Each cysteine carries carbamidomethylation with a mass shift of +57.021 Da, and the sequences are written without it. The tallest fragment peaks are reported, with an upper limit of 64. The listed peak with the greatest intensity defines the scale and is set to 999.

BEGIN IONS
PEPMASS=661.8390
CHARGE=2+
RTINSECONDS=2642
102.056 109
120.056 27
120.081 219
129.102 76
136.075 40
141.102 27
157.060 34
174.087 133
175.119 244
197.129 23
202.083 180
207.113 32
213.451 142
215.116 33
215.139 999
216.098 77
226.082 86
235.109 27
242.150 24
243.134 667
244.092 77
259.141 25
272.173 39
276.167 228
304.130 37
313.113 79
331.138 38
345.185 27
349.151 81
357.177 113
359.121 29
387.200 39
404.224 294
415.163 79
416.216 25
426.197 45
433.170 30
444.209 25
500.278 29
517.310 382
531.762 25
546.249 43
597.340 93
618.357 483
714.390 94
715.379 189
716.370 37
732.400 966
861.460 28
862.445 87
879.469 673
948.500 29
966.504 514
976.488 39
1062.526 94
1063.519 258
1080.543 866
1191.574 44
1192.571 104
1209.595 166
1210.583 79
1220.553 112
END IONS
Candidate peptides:
- LENSFNTLQTR | 99%
Modified residues: none
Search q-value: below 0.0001
Protein match: F-actin cross-linking protein (DPMN_090261, A0A9D4KXE1)
Protein's organism: Dreissena polymorpha
Measured neutral mass: 1321.663 Da
Fragment matches: 175.12 -> y1, 276.17 -> y2, 404.22 -> y3, 517.31 -> y4, 618.36 -> y5, 732.40 -> y6, 879.47 -> y7, 966.50 -> y8, 1080.54 -> y9, 1209.60 -> y10, 243.13 -> b2, 357.18 -> b3, 444.21 -> b4, 259.14 -> y2-NH3, 387.20 -> y3-NH3, 500.28 -> y4-NH3, 714.39 -> y6-H2O, 715.38 -> y6-NH3, 861.46 -> y7-H2O, 862.45 -> y7-NH3, 1062.53 -> y9-H2O, 1063.52 -> y9-NH3, 1191.57 -> y10-H2O, 426.20 -> b4-H2O, 215.14 -> a2, 416.22 -> a4, 174.09 -> internal NS-CO, 202.08 -> internal NS, 207.11 -> internal SF-CO, 216.10 -> internal NT, 226.08 -> internal EN-H2O, 235.11 -> internal SF, 242.15 -> internal LQ, 244.09 -> internal EN, 331.14 -> internal NSF-H2O, 349.15 -> internal NSF, 102.06 -> E immonium, 120.08 -> F immonium

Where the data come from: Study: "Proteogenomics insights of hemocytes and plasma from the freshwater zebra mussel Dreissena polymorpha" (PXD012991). The sample derives from Dreissena polymorpha. Protease: trypsin. Which instrument? Q Exactive.